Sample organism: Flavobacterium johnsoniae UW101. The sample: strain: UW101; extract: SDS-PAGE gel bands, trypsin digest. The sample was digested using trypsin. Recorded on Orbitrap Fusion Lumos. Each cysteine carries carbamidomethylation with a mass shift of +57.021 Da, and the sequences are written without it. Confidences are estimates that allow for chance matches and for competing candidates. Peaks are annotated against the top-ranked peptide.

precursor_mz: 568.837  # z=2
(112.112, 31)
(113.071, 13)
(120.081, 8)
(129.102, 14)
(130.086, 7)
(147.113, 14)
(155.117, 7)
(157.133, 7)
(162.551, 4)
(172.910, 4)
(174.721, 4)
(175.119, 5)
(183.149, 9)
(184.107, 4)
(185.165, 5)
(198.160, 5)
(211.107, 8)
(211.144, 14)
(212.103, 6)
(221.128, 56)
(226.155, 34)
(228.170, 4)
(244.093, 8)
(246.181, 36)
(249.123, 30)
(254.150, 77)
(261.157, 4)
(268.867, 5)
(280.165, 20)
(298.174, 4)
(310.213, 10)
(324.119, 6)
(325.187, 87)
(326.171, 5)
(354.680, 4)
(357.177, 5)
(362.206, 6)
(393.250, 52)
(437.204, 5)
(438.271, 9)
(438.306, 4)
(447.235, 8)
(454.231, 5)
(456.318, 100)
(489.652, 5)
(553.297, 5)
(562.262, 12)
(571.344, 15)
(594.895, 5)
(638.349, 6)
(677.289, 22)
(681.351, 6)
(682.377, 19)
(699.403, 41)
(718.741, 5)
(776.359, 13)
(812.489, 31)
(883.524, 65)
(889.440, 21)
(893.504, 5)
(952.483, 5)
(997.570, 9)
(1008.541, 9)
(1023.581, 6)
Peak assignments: 112.112 -> a1, 129.102 -> y1-H2O, 130.086 -> y1-NH3, 147.113 -> y1, 183.149 -> int. PI-CO, 211.144 -> int. PI, 226.155 -> a2, 228.170 -> y2-H2O, 244.093 -> int. QD, 246.181 -> y2, 254.150 -> b2, 310.213 -> int. PIV, 325.187 -> b3, 326.171 -> int. DPI, 357.177 -> int. IQD, 438.271 -> b4, 438.306 -> y4-H2O, 454.231 -> int. IQDP, 456.318 -> y4, 571.344 -> y5, 681.351 -> b6, 682.377 -> y6-NH3, 699.403 -> y6, 812.489 -> y7, 883.524 -> y8, 997.570 -> y9
Possible peptides:
* (+26.02)-INAIQDPIVK: 85%
Modified residues: an acetaldehyde adduct on the N-terminus
Matched intensity: 62%
Cleavages seen: 8 of 9
Protein: YD repeat protein (Fjoh_0606, A5FMC0)
Location: 1201-1210
Protein's organism: Flavobacterium johnsoniae
Measured neutral mass: 1135.659 Da
Stretches of unproven order: P7-I8